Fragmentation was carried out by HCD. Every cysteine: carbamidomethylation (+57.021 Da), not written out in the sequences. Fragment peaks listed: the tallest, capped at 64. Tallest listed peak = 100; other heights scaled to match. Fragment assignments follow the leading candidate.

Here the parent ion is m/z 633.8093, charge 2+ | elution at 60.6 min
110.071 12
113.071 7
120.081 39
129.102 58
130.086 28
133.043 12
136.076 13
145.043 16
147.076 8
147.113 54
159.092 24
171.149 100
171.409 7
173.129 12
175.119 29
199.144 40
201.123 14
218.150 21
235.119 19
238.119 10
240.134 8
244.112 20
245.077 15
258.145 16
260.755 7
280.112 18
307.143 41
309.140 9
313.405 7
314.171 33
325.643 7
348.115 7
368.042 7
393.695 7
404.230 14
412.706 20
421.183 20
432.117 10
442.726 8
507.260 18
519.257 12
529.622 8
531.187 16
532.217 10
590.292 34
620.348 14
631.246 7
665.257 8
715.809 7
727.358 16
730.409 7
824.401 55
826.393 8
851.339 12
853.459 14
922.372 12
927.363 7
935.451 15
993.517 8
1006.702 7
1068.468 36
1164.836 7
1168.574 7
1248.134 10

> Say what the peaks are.
147.113,y1
218.150,y2
404.230,y3
519.257,y4
590.292,y5
727.358,y6
824.401,y7
412.706,y7++
1068.468,y9
199.144,b2
314.171,b3
129.102,y1-H2O
130.086,y1-NH3
201.123,y2-NH3
935.451,y8-H2O
171.149,a2
235.119,int PH
245.077,int DE
421.183,int PHAD
110.071,immonium H
159.092,immonium W

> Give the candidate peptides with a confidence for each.
VVDEPHADWAK
Probability: 99%

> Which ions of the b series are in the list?
b2 and b3.

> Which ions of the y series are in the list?
y1, y2, y3, y4, y5, y6, y7 and y9.